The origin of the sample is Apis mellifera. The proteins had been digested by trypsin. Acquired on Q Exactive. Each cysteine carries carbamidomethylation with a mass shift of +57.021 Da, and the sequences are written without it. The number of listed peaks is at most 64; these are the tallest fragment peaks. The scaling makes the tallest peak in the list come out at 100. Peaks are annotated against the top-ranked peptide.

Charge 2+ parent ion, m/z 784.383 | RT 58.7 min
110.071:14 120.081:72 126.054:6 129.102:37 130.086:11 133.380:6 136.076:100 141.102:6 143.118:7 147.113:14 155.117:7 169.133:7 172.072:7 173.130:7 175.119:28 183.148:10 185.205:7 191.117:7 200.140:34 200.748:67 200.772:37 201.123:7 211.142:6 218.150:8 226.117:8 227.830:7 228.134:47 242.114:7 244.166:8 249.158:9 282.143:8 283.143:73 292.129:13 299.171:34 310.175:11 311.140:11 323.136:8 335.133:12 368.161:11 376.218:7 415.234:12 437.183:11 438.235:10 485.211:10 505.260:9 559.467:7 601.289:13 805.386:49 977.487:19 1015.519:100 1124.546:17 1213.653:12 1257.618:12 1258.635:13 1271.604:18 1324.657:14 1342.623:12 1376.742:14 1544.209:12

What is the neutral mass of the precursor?
Neutral mass = 2 × (m/z − 1.00728) = 1566.751 Da.

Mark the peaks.
120.081	imm. F
129.102	y(1)-H2O+
130.086	y(1)-NH3+
136.076	imm. Y
147.113	y(1)+
172.072	internal GN
183.148	internal PI-CO
211.142	internal PI
283.143	a(2)+
292.129	internal YQ
310.175	y(2)+
311.140	b(2)+
335.133	internal YGN
368.161	b(3)+
415.234	internal PIGF
438.235	y(3)+
601.289	y(4)+
805.386	y(6)+
1015.519	y(8)+
1257.618	y(11)+

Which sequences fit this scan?
1) FYGNAPIGFYQYK	very strong

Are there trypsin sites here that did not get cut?
No missed sites.

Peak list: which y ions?
y1, y2, y3, y4, y6, y8 and y11.

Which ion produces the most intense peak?
m/z 136.076: imm. Y, the immonium ion of tyrosine.